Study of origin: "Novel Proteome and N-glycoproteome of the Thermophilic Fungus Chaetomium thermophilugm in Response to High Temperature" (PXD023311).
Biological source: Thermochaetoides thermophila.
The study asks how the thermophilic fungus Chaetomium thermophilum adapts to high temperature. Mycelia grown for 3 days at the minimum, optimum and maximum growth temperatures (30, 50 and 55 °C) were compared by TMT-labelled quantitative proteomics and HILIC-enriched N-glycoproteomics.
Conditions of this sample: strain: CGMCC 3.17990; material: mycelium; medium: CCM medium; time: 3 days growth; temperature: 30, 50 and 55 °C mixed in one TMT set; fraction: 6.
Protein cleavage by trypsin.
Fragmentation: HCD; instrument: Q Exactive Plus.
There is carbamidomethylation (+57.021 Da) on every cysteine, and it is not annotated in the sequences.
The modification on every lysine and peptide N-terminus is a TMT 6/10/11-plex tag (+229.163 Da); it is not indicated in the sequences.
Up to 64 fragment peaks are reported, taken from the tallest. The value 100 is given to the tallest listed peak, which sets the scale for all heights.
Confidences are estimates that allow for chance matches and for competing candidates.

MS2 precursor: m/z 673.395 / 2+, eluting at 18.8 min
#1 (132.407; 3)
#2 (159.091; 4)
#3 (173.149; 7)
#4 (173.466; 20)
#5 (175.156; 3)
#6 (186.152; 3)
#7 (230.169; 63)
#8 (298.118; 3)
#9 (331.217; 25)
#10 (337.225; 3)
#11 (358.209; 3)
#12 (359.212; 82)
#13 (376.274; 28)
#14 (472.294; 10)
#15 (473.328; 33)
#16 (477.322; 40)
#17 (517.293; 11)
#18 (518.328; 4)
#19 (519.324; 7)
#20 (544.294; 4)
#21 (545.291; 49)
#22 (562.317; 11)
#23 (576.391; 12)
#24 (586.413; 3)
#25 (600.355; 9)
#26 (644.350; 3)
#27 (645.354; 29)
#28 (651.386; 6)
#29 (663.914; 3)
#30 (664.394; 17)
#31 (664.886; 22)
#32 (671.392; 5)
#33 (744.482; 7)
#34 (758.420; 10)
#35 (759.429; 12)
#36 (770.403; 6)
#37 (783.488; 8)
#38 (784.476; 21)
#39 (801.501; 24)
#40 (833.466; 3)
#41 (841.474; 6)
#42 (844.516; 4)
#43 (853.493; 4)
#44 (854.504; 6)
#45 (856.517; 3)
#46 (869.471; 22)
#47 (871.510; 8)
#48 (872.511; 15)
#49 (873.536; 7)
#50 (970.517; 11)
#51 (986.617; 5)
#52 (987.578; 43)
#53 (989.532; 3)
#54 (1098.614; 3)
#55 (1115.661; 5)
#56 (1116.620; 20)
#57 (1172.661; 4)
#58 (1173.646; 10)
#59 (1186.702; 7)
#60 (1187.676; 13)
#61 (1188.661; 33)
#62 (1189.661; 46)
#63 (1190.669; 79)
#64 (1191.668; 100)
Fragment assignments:
376.274,y_1
477.322,y_2
576.391,y_3
337.225,y_4++
801.501,y_5
987.578,y_6
359.212,b_1
545.291,b_2
770.403,b_4
869.471,b_5
970.517,b_6
783.488,y_5-H2O
784.476,y_5-NH3
331.217,a_1
517.293,a_2
645.354,a_3
841.474,a_5
664.394,precursor-H2O++
664.886,precursor-NH3++
159.091,Imm-W
230.169,intact tag
First choice: EWQPVTK
Posterior probability: 99%
Other possibilities: none found
PTMs: only the fixed ones
Elemental formula: C57[13C]8H102N12[15N]2O16
Monoisotopic mass: 1344.7807 Da
Stretches of unproven order: none
Likely interfering peptide: EIQASLPK (2+, m/z 672.42): b_2 472.294, y_2 473.328, y_3 586.413, b_3 600.355, b_4 671.392, y_5 744.482, b_5 758.420, b_6 871.510